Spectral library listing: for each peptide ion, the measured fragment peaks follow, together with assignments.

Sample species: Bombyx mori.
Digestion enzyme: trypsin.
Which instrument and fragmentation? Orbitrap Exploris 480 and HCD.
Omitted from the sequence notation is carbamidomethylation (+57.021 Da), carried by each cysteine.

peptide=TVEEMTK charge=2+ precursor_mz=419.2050
101.071 9.55
102.055 2.68 "imm E"
104.053 5.82 "imm M"
110.071 2.64
120.081 2.28
127.087 2.30
128.107 5.03
129.102 15.45 "y1-H2O"
130.086 5.87 "y1-NH3"
136.076 3.04
143.118 1.20
147.113 13.44 "y1"
149.023 1.22
155.082 1.63
155.118 4.02
157.134 8.20
158.092 1.01
167.093 1.08
173.129 100.00 "a2"
175.119 6.88
183.113 1.81 "b2-H2O"
201.123 11.75 "b2"
205.100 1.41 "int MT-CO"
229.118 1.70 "int VE"
230.149 4.00 "y2-H2O"
231.098 2.34 "int EE-CO"
233.096 2.88 "int MT"
241.084 1.93 "int EE-H2O"
248.161 16.44 "y2"
258.146 1.30
259.093 10.06 "int EE"
260.139 1.27
309.949 2.13
344.127 1.10
358.160 2.23 "int VEE"
360.197 3.34
361.196 1.11
361.217 1.22
372.121 2.44 "int EEM-H2O"
379.201 11.75 "y3"
390.133 3.65 "int EEM"
451.269 1.42
473.169 2.97
475.224 1.54
490.235 3.05 "y4-H2O"
508.244 6.66 "y4"
601.268 1.44
619.275 11.46 "y5-H2O"
637.287 32.18 "y5"
652.268 4.32
683.336 1.48
736.355 5.65 "y6"
Confidence in the match: 99%

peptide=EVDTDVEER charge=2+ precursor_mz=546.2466
116.017 5.63
126.092 5.34
129.102 53.27
130.086 24.42
133.044 8.96
136.076 100.00
143.118 4.82
147.113 40.20
158.092 6.68 "y1-NH3"
171.077 6.28
171.113 9.18
174.059 6.76
175.119 32.74 "y1"
181.097 6.51
183.113 57.00
187.108 5.27
189.087 11.65
199.072 7.79
201.124 73.35 "a2"
211.108 25.29 "b2-H2O"
217.082 14.24
221.055 5.49
226.155 12.24
229.119 10.27 "b2"
237.087 15.31
244.166 93.06
258.146 6.83
265.082 5.55
296.109 6.29
299.139 14.64
304.162 28.56 "y2"
310.176 18.00
324.102 4.33
326.137 12.85 "b3-H2O"
329.081 5.84
332.110 6.76 "int DTD"
355.200 21.87
409.175 6.14
423.188 5.77 "y7-H2O++"
427.180 7.53 "b4-H2O"
433.204 28.28 "y3"
458.122 10.09
470.207 18.12
513.700 7.00
524.204 5.67
528.294 14.31
532.273 41.69 "y4"
537.761 4.33
557.187 5.39
604.273 6.44
633.273 9.47
647.300 47.49 "y5"
658.342 9.05
659.345 9.31
675.305 6.03
744.308 5.73
748.348 38.40 "y6"
762.318 11.96
822.407 9.37
834.400 4.54
845.365 10.49 "y7-H2O"
850.428 8.63
861.458 4.82
863.375 74.87 "y7"
Confidence in the match: 99%

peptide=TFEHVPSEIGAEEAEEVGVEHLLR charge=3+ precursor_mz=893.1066
201.088 12.01 "int AE"
209.139 7.68 "int HV-CO"
221.128 11.59 "a2"
237.136 8.86 "int HV"
259.093 13.00 "int EE"
267.110 13.02 "int EH"
288.204 9.56 "y2"
314.134 12.54 "int PSE"
330.129 11.22 "int AEE"
350.147 8.56
366.177 8.80 "int EHV"
401.289 8.86 "y3"
416.201 11.44
430.199 14.81
449.211 7.71
479.730 7.43
487.232 11.51 "a4"
510.251 9.78
515.224 42.16 "b4"
538.349 22.94 "y4"
544.254 18.44
549.269 10.32 "b10++"
563.296 13.26
578.255 7.85
584.782 8.96 "b11++"
586.300 20.59 "a5"
614.294 54.00 "b5"
617.789 8.96
649.293 9.72
650.323 13.09
652.300 24.52
661.307 12.38
667.392 22.79 "y5"
725.322 7.96
745.345 7.73
746.344 9.05
766.460 7.63 "y6"
781.373 14.88
794.348 8.71
803.457 11.54
804.454 100.00
823.481 85.30 "y7"
847.465 12.72
865.421 7.99
896.391 17.08
922.548 38.06 "y8"
927.423 16.97 "b8"
931.460 7.84 "y17-H2O++"
1024.454 12.49
1032.524 21.01 "y19++"
1040.500 13.57 "b9"
1051.595 29.86 "y9"
1097.534 11.69 "b10"
1168.559 14.43 "b11"
1171.527 13.35
1180.633 28.96 "y10"
1251.675 26.76 "y11"
1258.553 27.32
1297.602 9.89 "b12"
1380.720 13.33 "y12"
1444.642 7.87
1509.751 9.99 "y13"
1637.823 13.59 "y15"
1638.802 10.33
Confidence in the match: 99%

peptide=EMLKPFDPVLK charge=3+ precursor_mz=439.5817
137.079 2.23
143.118 2.00
147.044 3.07
147.113 14.66 "y1"
155.118 1.86
159.092 2.15
162.092 2.91
163.050 15.08
167.082 20.91
169.134 5.70
175.119 4.12
183.113 100.00
185.092 4.10
185.165 1.40
188.539 1.39
193.097 2.52
195.077 2.16
197.129 9.19
201.123 7.07
205.061 14.04
211.108 77.34
215.086 2.40
217.135 5.71
222.088 16.96
228.663 8.15 "y4++"
229.119 11.96
231.150 1.50
233.095 3.12 "a2"
242.187 5.65 "y2-H2O"
243.080 1.49 "b2-H2O"
244.166 1.47
245.129 1.75
249.160 2.00
257.113 1.64
260.197 11.44 "y2"
262.152 2.16
283.145 2.34
292.166 14.34
310.177 2.11
310.217 2.94
312.156 18.75
340.151 42.19
345.230 1.39
359.266 3.13 "y3"
360.156 10.50
364.189 1.42
393.216 1.41
394.658 2.01
397.210 3.12
408.240 2.15 "y7++"
411.225 2.95
421.227 1.44
456.319 15.52 "y4"
472.289 1.87 "y8++"
488.254 3.94
533.106 2.56
566.317 1.86
567.318 2.77
571.347 2.38 "y5"
581.312 2.82 "b5-H2O"
718.420 1.83 "y6"
730.385 1.43
815.468 10.90 "y7"
843.416 1.37 "b7-H2O"
Confidence in the match: 99%

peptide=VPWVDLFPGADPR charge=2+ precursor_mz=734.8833
159.092 15.03 "imm W"
169.134 8.15 "a2"
175.119 10.61 "y1"
197.129 7.99 "b2"
211.181 3.64
213.160 2.16
215.104 2.14 "int VD"
228.293 1.69
230.078 3.73
239.175 2.73
241.135 3.16
249.159 3.27
254.159 1.87
255.145 3.12 "y2-NH3"
256.145 8.80 "int PW-CO"
258.160 7.04 "int WV-CO"
261.160 1.95 "int LF"
262.153 2.75
265.119 2.31
272.172 100.00 "y2"
277.154 1.75
278.158 2.57
284.140 16.30 "int PW"
286.154 2.33 "int WV"
293.113 6.27
328.187 2.49 "int VDL"
329.146 4.52
341.108 2.25
341.155 3.02
359.119 2.85
383.208 12.19 "b3"
401.182 2.11 "int WVD"
413.175 2.78
441.169 2.52
442.163 1.88
458.190 1.68
459.190 1.81
482.278 2.88 "b4"
498.236 8.01 "y5-NH3"
505.274 1.84
522.178 2.66
523.188 5.83
577.234 2.34
583.322 2.42
594.263 2.54
597.305 3.57 "b5"
611.320 4.45 "int PWVDL"
612.312 13.85 "y6"
636.266 2.12
682.392 2.61 "a6"
690.319 2.93
710.385 2.43 "b6"
730.394 1.90
758.392 2.96 "int PWVDLF"
759.386 7.59 "y7"
872.464 6.11 "y8"
881.457 1.67
882.455 1.98
987.492 9.88 "y9"
997.484 1.87
1086.555 8.23 "y10"
1182.559 2.14
1183.558 5.15
1272.641 4.84 "y11"
Confidence in the match: 99%

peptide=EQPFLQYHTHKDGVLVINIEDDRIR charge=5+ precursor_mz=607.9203
212.103 25.65
215.139 47.93
217.134 100.00
222.656 27.36 "y3++"
223.072 21.45
228.135 9.41
233.165 83.95
235.120 14.36
239.116 9.72
240.098 76.80 "b2-H2O"
241.082 13.97 "b2-NH3"
242.150 15.21
244.166 35.22
245.129 58.83
258.108 32.99 "b2"
261.160 55.88
280.170 40.44 "y4++"
315.204 37.48
330.167 10.33
344.197 33.29
348.178 28.48
358.214 12.31 "int PFL"
362.208 51.23
363.167 18.25
429.289 10.20
444.309 10.76 "y3"
457.282 20.33
478.279 13.55
507.255 10.38 "y8-NH3++"
515.768 40.48 "y8++"
530.297 12.08
572.311 61.64 "y9++"
590.324 25.75
591.338 12.61
621.845 38.25 "y10++"
678.388 30.24 "y11++"
695.379 12.85
695.625 23.92
695.873 16.47
696.379 17.68
710.726 10.94 "y18+++"
712.366 11.10
723.384 17.31
723.880 17.96
739.408 11.13
753.846 9.69
756.433 28.78 "y13++"
765.075 17.13 "y19+++"
769.407 10.40
780.896 53.30
786.384 13.57
802.089 19.78
807.766 9.81 "y20+++"
813.946 31.95 "y14++"
827.382 13.13
837.438 32.89
837.939 44.97
845.462 36.21 "y21+++"
877.990 17.30 "y15++"
894.482 21.08 "y22+++"
938.457 11.32
946.529 20.89 "y16++"
997.047 15.70 "y17++"
1013.516 10.19
Confidence in the match: 99%